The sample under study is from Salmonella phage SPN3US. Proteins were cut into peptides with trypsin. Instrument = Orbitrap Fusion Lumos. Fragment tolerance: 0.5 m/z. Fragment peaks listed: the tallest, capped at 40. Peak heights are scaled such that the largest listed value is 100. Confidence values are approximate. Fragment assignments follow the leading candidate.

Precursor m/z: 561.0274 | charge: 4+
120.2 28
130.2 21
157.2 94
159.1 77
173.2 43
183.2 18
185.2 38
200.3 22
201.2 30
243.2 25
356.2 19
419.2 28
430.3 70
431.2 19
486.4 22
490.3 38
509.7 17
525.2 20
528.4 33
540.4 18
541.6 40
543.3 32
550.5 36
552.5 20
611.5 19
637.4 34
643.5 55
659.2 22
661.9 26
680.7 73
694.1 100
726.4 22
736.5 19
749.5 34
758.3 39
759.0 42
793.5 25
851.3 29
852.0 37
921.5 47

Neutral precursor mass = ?
First m/z − 1.00728, then × 4: 2240.080 Da.

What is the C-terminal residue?
R, arginine.

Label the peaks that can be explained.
{"y4": 430.3, "y8^2": 486.4, "y9^2": 550.5, "y10^2": 643.5, "y11^2": 694.1, "y12^2": 758.3, "y13^2": 851.3, "b2": 185.2, "b6": 726.4, "b5 or y5-H2O": 540.4, "immonium W": 159.1, "y4 13C": 431.2}

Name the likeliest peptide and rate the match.
ALQNLWETWQEM[Oxidation]HKPGTR (0.99)